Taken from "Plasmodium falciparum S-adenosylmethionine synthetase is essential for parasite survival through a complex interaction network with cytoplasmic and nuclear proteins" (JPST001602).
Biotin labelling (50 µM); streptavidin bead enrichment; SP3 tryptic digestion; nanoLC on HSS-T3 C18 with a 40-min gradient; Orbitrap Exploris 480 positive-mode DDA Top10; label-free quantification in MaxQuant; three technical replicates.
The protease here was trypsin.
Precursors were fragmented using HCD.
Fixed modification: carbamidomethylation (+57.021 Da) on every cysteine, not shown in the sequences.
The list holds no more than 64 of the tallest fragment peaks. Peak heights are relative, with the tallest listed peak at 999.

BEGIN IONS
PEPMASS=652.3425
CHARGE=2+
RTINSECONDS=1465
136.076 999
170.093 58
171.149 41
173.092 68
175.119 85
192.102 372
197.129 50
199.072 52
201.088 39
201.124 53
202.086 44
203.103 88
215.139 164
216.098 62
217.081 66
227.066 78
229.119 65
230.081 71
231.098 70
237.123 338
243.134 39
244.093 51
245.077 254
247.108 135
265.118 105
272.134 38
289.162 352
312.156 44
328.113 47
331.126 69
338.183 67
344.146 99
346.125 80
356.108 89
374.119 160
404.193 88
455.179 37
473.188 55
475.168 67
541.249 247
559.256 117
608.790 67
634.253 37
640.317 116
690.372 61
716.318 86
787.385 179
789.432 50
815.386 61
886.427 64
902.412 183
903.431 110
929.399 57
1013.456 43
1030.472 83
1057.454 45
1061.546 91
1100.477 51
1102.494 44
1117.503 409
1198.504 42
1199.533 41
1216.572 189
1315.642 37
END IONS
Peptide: ELSANVELEATK
Conf.: 0.90
Modifications: none | Molecular formula: C55H94N14O22 | Monoisotopic mass: 1302.6667 Da | Precursor error: +2.9 ppm | Bonds covered: 3 of 11 | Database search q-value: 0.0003 | Measured neutral mass: 1302.670 Da | Order not fixed by the main ion series: E1-L2, S3-N5, E7-K12
Ion assignments:
| m/z | ion |
|---|---|
| 215.139 | a2 |
| 243.134 | b2 |
| 312.156 | b3-H2O |
| 690.372 | y6 |
| 789.432 | y7 |
| 1061.546 | y10 |